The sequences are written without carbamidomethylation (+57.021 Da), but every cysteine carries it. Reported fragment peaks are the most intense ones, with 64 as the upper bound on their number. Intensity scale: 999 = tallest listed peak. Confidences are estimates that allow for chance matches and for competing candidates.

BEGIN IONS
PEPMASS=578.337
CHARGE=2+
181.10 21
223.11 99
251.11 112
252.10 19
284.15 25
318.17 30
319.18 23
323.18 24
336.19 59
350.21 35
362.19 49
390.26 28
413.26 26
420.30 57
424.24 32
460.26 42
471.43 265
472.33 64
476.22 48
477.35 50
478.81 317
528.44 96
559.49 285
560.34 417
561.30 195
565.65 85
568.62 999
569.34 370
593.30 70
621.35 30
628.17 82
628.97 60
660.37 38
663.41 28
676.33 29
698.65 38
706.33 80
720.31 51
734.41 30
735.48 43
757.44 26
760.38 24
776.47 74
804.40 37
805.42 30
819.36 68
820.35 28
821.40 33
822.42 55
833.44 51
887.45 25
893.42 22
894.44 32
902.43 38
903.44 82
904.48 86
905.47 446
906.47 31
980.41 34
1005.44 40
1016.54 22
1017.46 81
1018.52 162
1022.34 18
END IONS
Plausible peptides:
1) HIEIQVLGDK(+4) (confidence 0.99)
Calculated monoisotopic mass: 1154.6597 Da
Explained intensity: 27%
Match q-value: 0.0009
Source protein: Propionyl-CoA carboxylase alpha chain, mitochondrial (PCCA, P05165)
Organism: Homo sapiens
Neutral mass: 1154.659 Da
Order not shown by the fragments: G8-D9
What each peak is: 323.18 y3, 663.41 y6, 776.47 y7, 905.47 y8, 1018.52 y9, 251.11 b2, 621.35 b5, 720.31 b6, 833.44 b7, 1005.44 b9, 887.45 y8-H2O, 362.19 b3-H2O, 223.11 a2, 569.34 prec-H2O^2+, 906.47 y8 13C

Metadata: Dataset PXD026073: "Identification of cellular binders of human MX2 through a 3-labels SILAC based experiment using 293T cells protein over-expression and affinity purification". Sample origin: Homo sapiens. SILAC-labelled 293T cells transfected with tagged constructs; streptavidin affinity purification; pooled samples on SDS-PAGE, in-gel trypsin digestion; nanoLC C18 reversed phase, Orbitrap Velos Pro, data-dependent Top20 CID. Sample conditions: strain: 293T; material: cell lysate; extract: streptavidin affinity purification. Proteins were cut into peptides with trypsin. The instrument in this experiment was LTQ Orbitrap Velos. The fragment scans are low resolution (about ±0.5 m/z).